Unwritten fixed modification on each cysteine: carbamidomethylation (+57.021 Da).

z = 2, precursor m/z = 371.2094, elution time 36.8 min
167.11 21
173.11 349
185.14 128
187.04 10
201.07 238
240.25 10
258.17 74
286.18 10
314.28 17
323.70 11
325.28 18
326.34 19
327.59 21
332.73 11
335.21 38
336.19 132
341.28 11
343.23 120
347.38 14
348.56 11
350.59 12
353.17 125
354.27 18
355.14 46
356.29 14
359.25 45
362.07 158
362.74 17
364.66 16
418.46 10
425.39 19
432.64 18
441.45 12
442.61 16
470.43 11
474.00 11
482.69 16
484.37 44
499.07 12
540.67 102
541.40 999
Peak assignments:
- 185.14: y1
- 484.37: y4
- 541.40: y5
- 201.07: b2
- 258.17: b3
- 167.11: y1-H2O
- 173.11: a2
- 353.17: b4-H2O or y3-H2O
- 362.07: prec-H2O^2
Call: SLGLGER[+10.0083] (confidence 98%)
Calculated mass: 740.4056 Da
Matched intensity: 72%
Bonds covered: 3 of 6
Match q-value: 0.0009
From protein: Pyruvate carboxylase (pycA, A0A0H3JRU9)
Position in protein: 848-854
Observed mass: 740.404 Da
Residues the ladder does not order: S1-L2, L4-E6

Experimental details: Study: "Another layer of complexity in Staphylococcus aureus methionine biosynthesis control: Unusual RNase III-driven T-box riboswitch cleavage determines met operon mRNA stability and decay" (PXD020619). This sample is of Staphylococcus aureus subsp. aureus str. Newman origin. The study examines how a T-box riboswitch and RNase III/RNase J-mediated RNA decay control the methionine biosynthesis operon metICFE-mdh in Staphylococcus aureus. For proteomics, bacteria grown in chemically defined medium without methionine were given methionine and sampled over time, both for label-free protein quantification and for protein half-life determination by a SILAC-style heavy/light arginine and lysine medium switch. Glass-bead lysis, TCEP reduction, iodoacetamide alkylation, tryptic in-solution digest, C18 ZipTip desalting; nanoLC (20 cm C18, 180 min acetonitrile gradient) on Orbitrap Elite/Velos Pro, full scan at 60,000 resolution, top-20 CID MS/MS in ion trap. enzyme=trypsin. Fragmentation: CID. Fragment tolerance: 0.5 m/z.